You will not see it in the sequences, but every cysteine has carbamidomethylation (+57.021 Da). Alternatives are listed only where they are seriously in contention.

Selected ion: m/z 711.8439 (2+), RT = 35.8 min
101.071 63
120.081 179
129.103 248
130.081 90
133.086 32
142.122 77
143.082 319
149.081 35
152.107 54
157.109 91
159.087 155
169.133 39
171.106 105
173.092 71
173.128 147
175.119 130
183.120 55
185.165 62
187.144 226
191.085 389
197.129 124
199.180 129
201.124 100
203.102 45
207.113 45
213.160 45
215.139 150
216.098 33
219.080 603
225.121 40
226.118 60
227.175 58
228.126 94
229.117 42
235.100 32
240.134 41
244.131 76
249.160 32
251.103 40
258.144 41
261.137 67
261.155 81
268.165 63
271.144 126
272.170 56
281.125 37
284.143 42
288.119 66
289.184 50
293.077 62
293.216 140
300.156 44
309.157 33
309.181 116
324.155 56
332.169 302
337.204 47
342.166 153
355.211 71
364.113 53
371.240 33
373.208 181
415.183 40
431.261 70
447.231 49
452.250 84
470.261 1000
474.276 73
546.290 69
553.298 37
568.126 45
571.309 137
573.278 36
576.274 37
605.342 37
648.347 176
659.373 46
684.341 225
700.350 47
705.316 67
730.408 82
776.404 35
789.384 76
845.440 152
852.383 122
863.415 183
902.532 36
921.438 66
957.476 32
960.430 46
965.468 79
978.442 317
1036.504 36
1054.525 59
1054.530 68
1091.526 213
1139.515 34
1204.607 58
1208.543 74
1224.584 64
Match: SMIIDYETPPEK
ID confidence: 99%
Mods: none
Calculated mass: 1421.6748 Da
Mass error: -1.1 ppm
Bond coverage: 8 of 11
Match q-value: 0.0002
Protein match: Translation initiation factor eIF2B subunit delta (LOC112272729, A0A2K1IXZ0)
Position in protein: 366-377
Precursor neutral mass: 1421.673 Da
Identified fragments: 129.103 -> y1-H2O+; 191.085 -> a2+; 219.080 -> b2+; 258.144 -> y2-H2O+; 324.155 -> PPE internal; 342.166 -> y6-NH3++; 373.208 -> y3+; 452.250 -> y4-H2O+; 470.261 -> y4+; 553.298 -> y5-H2O+; 571.309 -> y5+; 700.350 -> y6+; 852.383 -> b7+; 863.415 -> y7+; 960.430 -> y8-H2O+; 978.442 -> y8+; 1091.526 -> y9+; 1204.607 -> y10+

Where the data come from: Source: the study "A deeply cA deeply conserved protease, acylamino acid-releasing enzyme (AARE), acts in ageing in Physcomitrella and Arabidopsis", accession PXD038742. The study examines the role of acylamino acid-releasing enzymes (AARE), proteases acting on oxidized proteins, in plant ageing in the moss Physcomitrella and in Arabidopsis. Proteomics here covers immunoprecipitations of Citrine-tagged PpAARE isoforms from Physcomitrella protonema to identify the tagged protein and its interaction partners, including other AARE isoforms. Sample conditions: organism: Physcomitrella patens. The peptides result from digestion with trypsin. These spectra were measured on Q Exactive.